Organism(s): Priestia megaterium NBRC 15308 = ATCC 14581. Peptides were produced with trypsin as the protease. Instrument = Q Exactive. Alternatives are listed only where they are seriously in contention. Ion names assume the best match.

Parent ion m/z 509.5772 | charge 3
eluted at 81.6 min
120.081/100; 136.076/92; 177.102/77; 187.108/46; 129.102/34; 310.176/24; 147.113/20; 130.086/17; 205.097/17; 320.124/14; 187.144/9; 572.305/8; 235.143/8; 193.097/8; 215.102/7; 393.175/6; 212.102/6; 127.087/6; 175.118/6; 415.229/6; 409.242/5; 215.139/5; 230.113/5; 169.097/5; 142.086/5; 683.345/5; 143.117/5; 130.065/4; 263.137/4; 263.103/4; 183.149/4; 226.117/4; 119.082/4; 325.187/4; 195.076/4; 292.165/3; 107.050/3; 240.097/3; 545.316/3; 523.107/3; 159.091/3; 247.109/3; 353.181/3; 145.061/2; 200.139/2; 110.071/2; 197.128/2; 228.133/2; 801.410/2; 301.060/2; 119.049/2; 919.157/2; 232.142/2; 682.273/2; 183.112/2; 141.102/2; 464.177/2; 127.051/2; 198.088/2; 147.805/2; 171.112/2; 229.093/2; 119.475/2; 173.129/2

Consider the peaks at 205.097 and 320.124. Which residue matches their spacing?
The observed gap, 115.027, agrees with the residue mass of aspartate (D), 115.027.

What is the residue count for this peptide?
Number of residues: 13.

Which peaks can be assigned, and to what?
  120.081 imm. F
  127.051 internal-SG-H2O
  129.102 y1-H2O+
  130.086 y1-NH3+
  136.076 imm. Y
  145.061 internal-SG
  147.113 y1+
  169.097 internal-VS-H2O
  177.102 a2+
  187.108 internal-VS
  205.097 b2+
  212.102 internal-TQ-H2O
  215.102 internal-DV
  230.113 internal-TQ
  235.143 internal-YV-CO
  263.103 internal-FD
  263.137 internal-YV
  292.165 y2-H2O+
  310.176 y2+
  320.124 b3+
  393.175 internal-YTQ
  409.242 y3+
  572.305 y4+
  683.345 y5-NH3+
  801.410 y6+

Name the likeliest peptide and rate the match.
GFDVSGYTQYVYK (0.99)